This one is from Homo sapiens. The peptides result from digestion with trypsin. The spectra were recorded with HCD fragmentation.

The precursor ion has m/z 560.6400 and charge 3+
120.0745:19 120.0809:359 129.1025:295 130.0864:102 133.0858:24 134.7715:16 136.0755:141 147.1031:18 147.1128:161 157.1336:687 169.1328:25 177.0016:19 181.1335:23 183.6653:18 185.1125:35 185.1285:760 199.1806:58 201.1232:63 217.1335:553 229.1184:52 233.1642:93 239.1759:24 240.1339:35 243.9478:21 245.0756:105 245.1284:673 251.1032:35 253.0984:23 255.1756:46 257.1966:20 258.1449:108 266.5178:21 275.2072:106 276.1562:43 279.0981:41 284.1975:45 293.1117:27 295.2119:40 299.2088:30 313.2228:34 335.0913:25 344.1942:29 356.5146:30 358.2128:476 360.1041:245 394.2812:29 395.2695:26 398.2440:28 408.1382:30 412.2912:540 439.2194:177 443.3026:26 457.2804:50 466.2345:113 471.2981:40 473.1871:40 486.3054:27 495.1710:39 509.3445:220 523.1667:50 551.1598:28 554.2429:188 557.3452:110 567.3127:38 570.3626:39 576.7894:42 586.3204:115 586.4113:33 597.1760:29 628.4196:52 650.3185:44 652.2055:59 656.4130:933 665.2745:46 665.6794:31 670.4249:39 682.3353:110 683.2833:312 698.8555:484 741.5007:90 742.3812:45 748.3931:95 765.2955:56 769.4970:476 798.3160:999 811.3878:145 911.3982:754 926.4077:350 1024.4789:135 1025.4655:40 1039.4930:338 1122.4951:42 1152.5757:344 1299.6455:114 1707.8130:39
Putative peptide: KALVPFLLDEDYEK (prob. 90%)
PTMs: none; Precursor error: +9.7 ppm; Explained intensity: 74%; Bond coverage: 11 of 13; From protein: Signal-transducing adaptor protein 2 (STAP2, Q9UGK3); Taxon: Homo sapiens; Measured neutral mass: 1678.898 Da; Stretches of unproven order: K1-L3
Matched peaks:
798.3160,y6
656.4130,b6
185.1285,AL internal
911.3982,y7
157.1336,AL-CO internal
245.1284,PF internal
217.1335,PF-CO internal
412.2912,b4
358.2128,PFL internal
769.4970,b7
120.0809,Imm-F
683.2833,y5
129.1025,y1-H2O
360.1041,DED internal
509.3445,b5
554.2429,y4
439.2194,y3
147.1128,y1
136.0755,Imm-Y
1024.4789,y8
586.3204,PFLLD internal
258.1449,y2-H2O
245.0756,DE internal
130.0864,y1-NH3
741.5007,a7
201.1232,LD-CO internal
628.4196,a6
229.1184,LD internal
523.1667,DEDY internal
457.2804,LVPF internal
255.1756,b5 2+
665.2745,y5-H2O
284.1975,ALV internal
276.1562,y2
279.0981,DY internal
295.2119,b3-H2O
471.2981,PFLL internal
473.1871,LDED internal
251.1032,DY-CO internal
313.2228,b3
408.1382,EDY internal
344.1942,VPF internal
394.2812,b4-H2O
293.1117,YE internal
395.2695,b4-NH3